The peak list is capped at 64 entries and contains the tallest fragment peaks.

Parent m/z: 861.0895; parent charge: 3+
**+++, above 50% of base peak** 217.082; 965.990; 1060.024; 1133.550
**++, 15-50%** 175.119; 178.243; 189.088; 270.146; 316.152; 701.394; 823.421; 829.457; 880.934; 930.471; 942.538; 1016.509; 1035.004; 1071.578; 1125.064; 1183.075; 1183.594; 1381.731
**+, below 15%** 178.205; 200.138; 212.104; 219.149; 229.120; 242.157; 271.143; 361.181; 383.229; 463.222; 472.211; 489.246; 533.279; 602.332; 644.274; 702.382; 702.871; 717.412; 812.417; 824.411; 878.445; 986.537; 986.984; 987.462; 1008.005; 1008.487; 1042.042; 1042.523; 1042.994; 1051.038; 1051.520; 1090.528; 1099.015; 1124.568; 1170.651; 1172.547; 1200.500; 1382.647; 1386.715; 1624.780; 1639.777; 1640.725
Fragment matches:
ion	m/z
y1	175.119
a2	189.088
PN internal	212.104
b2	217.082
EV internal	229.120
b3	316.152
y3	361.181
b4	463.222
y4-NH3	472.211
y4	489.246
y5	602.332
y6	701.394
y14++	812.417
y7	829.457
y15++	880.934
y16++	930.471
y8	942.538
y17++	965.990
y18-NH3++	1008.005
y18++	1016.509
y19-H2O++	1051.038
y19-NH3++	1051.520
y19++	1060.024
y9	1071.578
y20-H2O++	1124.568
y20-NH3++	1125.064
y20++	1133.550
y10	1170.651
y21++	1183.075
b11	1200.500
y12	1381.731
Call: SEVFSTAVDNQPNVEIQVLQGER with a sodium ion in place of a proton (+21.982 Da); the site is not settled
P(correct): 90%
Neutral mass: 2580.247 Da

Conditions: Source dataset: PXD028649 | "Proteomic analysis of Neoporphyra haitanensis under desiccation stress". The sample was sourced from Pyropia haitanensis. The sample: material: thalli; treatment: desiccation to 5% relative water content. Proteins were digested with trypsin. Which instrument and fragmentation? Orbitrap Fusion Lumos and HCD.